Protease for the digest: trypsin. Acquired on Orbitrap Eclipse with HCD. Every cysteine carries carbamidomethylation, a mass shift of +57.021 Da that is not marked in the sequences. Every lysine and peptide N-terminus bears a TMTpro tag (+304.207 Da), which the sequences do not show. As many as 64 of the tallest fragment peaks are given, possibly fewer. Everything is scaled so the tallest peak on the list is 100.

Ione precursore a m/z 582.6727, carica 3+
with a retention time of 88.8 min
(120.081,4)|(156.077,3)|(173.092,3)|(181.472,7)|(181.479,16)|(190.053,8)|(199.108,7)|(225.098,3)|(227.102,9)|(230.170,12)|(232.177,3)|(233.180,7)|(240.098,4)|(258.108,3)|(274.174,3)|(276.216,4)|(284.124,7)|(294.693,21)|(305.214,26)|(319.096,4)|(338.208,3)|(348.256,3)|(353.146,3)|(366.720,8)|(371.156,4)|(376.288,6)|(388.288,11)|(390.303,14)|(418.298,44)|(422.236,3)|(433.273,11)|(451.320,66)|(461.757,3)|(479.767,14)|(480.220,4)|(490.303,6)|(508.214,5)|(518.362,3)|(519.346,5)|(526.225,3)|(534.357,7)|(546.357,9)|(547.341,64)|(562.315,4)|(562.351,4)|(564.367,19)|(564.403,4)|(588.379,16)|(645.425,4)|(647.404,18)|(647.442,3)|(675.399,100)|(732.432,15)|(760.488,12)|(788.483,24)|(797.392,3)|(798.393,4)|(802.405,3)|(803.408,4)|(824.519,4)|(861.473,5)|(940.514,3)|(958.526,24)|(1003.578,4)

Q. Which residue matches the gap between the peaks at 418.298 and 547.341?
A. The step is 129.043; glutamate (E) has residue mass 129.043 and matches it.

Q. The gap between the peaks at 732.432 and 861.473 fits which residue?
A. Subtraction gives 129.041, which matches the residue mass of glutamate (E) (129.043).

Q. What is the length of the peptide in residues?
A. It has 10 residues.

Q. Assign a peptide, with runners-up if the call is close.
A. LEQIPEGSHK
Reliability: 99%

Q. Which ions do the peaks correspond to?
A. 199.108 [internal PE-CO], 225.098 [internal SH], 227.102 [internal PE], 240.098 [internal EQ-H2O], 258.108 [internal EQ], 284.124 [internal PEG], 294.693 [y2^2], 305.214 [tag ion], 338.208 [y3^2], 366.720 [y4^2], 371.156 [internal PEGS], 390.303 [a1], 418.298 [b1], 422.236 [y5-H2O^2], 451.320 [y1], 479.767 [y6^2], 508.214 [internal PEGSH], 519.346 [a2], 547.341 [b2], 588.379 [y2], 647.404 [a3], 675.399 [b3], 732.432 [y4], 760.488 [a4], 788.483 [b4], 861.473 [y5], 940.514 [y6-H2O], 958.526 [y6]

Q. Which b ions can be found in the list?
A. b1, b2, b3 and b4.

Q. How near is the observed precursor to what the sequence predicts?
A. Calculated m/z 582.6729 implies an error of -0.3 ppm.